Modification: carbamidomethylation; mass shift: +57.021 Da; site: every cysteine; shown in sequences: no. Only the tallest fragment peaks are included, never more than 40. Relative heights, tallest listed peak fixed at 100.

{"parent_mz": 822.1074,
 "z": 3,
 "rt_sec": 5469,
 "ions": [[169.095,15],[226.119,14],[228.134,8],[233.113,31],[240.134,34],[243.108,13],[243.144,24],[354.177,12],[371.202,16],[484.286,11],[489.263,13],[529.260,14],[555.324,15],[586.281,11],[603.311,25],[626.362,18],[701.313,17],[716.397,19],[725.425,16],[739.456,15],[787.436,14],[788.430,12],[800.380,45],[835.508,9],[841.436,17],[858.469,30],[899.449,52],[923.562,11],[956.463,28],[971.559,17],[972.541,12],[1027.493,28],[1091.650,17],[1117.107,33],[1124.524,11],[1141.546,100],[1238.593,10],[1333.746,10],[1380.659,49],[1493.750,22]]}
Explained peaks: 233.113 (y2), 489.263 (y4), 603.311 (y5), 716.397 (y6), 787.436 (y7), 858.469 (y8), 971.559 (y9), 529.260 (b5), 586.281 (b6), 701.313 (b7), 800.380 (b8), 899.449 (b9), 956.463 (b10), 1027.493 (b11), 1141.546 (b12), 1238.593 (b13), 1380.659 (b15), 1493.750 (b16), 841.436 (y8-NH3), 1124.524 (b12-NH3), 169.095 (internal-PA), 228.134 (internal-LN), 240.134 (internal-PAA), 243.108 (internal-GAN), 243.144 (internal-NK), 354.177 (internal-ANPA), 371.202 (internal-NKQ), 484.286 (internal-LNKQ)
Proposed peptides:
1. DGEKVGDVVGANPAAILAALNKQVD | 99%
Mods: none | Molecular formula: C106H178N30O37 | Precursor mass error: +1.4 ppm | Intensity explained: 79% | Bond coverage: 17 of 24 | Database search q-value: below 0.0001 | Protein's organism: Sordaria macrospora | Precursor neutral mass: 2463.300 Da | Order taken from the database: D1-V5, K22-Q23, V24-D25

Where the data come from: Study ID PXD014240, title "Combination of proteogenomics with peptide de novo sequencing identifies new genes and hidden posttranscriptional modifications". Sampled organism(s): Sordaria macrospora. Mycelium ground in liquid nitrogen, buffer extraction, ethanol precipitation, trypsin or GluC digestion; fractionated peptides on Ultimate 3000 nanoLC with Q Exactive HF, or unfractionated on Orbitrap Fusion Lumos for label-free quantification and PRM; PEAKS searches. Conditions of this sample: strain: R19027 (wild type); genotype: wild type; genome: PRJNA391581; material: mycelium; time: 7 days; medium: BMM liquid medium; method: trypsin digestion, pH 8. The protease here was trypsin.